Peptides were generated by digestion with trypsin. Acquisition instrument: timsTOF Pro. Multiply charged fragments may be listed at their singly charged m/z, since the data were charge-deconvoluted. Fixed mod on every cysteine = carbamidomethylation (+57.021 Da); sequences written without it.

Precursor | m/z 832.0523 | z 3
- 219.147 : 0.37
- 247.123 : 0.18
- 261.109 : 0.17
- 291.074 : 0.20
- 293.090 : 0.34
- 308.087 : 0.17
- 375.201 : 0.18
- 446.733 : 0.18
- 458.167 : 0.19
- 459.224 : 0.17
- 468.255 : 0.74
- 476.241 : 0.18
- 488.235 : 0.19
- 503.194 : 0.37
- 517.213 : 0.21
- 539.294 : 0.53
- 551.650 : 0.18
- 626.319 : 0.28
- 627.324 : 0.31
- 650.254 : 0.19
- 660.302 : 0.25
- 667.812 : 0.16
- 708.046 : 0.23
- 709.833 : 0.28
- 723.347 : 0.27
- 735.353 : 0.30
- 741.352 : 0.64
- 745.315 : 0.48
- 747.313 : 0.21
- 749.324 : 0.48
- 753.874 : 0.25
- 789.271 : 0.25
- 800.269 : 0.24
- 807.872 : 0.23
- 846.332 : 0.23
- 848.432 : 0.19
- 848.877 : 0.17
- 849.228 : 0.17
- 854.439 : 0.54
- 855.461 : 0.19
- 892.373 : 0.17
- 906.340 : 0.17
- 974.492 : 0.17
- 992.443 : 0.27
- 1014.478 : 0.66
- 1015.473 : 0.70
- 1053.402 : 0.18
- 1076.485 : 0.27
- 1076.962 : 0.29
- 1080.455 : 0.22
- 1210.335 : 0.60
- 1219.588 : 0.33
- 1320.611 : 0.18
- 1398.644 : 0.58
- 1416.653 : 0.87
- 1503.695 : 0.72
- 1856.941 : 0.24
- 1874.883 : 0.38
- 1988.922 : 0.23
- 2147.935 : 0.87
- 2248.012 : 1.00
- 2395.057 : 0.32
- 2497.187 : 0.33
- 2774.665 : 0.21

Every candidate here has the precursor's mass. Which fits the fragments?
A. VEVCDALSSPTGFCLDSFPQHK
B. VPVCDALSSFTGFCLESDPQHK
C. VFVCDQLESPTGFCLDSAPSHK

Option C.

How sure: 0.99
Ion assignments:
| m/z | ion |
|---|---|
| 219.147 | a2 |
| 468.255 | y4 |
| 488.235 | b4-H2O |
| 503.194 | internal VCDQ |
| 539.294 | y5 |
| 626.319 | y6 |
| 660.302 | y12++ |
| 723.347 | y7-H2O |
| 741.352 | y7 |
| 749.324 | b6 |
| 807.872 | y15-H2O++ |
| 854.439 | y8 |
| 1014.478 | y9 |
| 1015.473 | y9 13C |
| 1398.644 | y13-H2O |
| 1416.653 | y13 |
| 1503.695 | y14 |
| 1988.922 | y18 |
| 2248.012 | y20 |
| 2395.057 | y21 |